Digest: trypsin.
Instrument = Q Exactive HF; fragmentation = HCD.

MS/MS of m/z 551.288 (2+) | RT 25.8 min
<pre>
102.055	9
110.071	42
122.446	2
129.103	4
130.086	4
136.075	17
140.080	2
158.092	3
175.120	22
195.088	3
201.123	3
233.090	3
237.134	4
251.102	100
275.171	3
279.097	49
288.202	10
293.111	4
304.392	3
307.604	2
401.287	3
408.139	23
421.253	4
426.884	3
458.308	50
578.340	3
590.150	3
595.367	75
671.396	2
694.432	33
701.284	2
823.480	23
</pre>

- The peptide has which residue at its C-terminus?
  Arginine (R).

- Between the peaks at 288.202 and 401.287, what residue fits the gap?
  They sit 113.085 apart, and that matches leucine or isoleucine (L/I) (residue mass 113.084).

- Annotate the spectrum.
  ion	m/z
y1	175.120
y2	288.202
y3	401.287
y4	458.308
y5	595.367
y6	694.432
y7	823.480
b2	279.097
b3	408.139
b6	701.284
y1-NH3	158.092
y5-NH3	578.340
a2	251.102
internal HG	195.088
internal VH	237.134
internal YE	293.111
internal HGII	421.253
imm E	102.055
imm H	110.071
imm Y	136.075

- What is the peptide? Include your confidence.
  {"DYEVHGIIR": "firm, 99%"}